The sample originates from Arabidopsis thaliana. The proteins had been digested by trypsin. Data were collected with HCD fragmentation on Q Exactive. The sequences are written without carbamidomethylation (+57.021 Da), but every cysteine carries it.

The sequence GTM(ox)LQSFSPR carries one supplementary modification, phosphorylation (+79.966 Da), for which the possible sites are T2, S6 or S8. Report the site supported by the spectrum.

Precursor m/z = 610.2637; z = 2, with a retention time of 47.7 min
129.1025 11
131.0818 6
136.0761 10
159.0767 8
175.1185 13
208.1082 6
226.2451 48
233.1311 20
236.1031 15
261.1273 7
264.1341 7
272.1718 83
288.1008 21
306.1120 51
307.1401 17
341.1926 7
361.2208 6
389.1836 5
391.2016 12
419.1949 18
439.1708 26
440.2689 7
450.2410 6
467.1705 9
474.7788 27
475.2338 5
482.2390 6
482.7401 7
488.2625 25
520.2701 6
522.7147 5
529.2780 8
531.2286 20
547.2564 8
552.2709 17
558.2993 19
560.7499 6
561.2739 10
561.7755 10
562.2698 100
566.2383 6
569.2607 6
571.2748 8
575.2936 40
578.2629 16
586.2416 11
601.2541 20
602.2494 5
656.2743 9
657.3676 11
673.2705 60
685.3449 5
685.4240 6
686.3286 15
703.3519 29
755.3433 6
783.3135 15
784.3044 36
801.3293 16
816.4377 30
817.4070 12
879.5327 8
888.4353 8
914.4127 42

The modification must be on S8, not on S6, to fit y3 at 439.1708 and y4 at 586.2416. The ion evidence from b3 at 306.1120, y5 at 673.2705 and y7 at 914.4127 matches a modified S8 and not a modification on T2. The modification is placed on S8, which gives GTM(ox)LQSFS(ph)PR.

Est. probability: 0.99
Assigned peaks:
y1 175.1185
y2 272.1718
y3 439.1708
y4 586.2416
y5 673.2705
y6 801.3293
y7 914.4127
y8^2 531.2286
b2 159.0767
b3 306.1120
b4 419.1949
b5 547.2564
y3-H3PO4 341.1926
y4-H3PO4 488.2625
y5-H3PO4 575.2936
y6-H3PO4 703.3519
y6-H2O 783.3135
y6-NH3 784.3044
y7-H3PO4 816.4377
y8-H3PO4^2 482.2390
y8-NH3^2 522.7147
b3-H2O 288.1008
a2 131.0818
a4 391.2016
precursor-H3PO4^2 561.2739
precursor-CH4SO^2 578.2629
precursor-H2O^2 601.2541
M(ox)L-CO internal 233.1311
M(ox)L internal 261.1273
M(ox)LQ internal 389.1836
y8-H3PO4^2 isotope 482.7401
precursor-H3PO4^2 isotope 561.7755